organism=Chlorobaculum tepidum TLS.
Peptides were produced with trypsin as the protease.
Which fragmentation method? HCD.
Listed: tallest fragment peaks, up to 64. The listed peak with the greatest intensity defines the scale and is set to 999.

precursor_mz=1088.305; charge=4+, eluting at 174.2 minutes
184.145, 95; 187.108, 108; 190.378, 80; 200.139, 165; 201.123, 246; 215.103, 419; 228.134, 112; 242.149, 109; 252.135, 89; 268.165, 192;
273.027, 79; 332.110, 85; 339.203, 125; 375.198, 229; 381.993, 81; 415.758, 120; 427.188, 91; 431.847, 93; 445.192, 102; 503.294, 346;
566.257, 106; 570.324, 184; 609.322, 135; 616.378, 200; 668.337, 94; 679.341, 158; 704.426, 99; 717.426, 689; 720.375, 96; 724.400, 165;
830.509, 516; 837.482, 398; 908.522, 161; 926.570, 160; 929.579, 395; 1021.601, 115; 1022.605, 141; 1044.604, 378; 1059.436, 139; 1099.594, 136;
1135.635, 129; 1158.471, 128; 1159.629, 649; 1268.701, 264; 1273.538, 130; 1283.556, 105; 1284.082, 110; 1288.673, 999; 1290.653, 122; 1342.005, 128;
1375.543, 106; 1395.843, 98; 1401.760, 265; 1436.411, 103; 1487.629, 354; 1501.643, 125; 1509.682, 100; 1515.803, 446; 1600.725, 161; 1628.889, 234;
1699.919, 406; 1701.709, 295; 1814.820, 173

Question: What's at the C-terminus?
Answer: Residue: arginine (R).

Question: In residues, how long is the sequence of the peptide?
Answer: 39 amino acid residues.

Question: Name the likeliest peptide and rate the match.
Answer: VDISEDENAYHLDAELPGIAKEQIALNIEDDVLTIKAER
ID confidence: confident, 99%

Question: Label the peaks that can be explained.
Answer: a2 187.11, internal-AK 200.14, internal-IS 201.12, b2 215.10, internal-LN 228.13, internal-QI 242.15, internal-LPG 268.17, internal-SED 332.11, internal-PGIA 339.20, y3 375.20, y7(2+) 415.76, internal-DISE 445.19, y4 503.29, y5 616.38, y6 717.43, y7 830.51, y8 929.58, y9 1044.60, y19(2+) 1099.59, y10 1159.63, y23(2+) 1268.70, b11 1273.54, y11 1288.67, y12 1401.76, b13 1501.64, y13 1515.80, y14 1628.89, y15 1699.92, b15 1701.71, b16 1814.82

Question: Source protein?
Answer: Heat shock protein, HSP20 family (CT0644, Q8KEP2), residues 30 to 68.

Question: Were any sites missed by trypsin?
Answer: The missed-cleavage count is 2, with no cut after K21 and K36.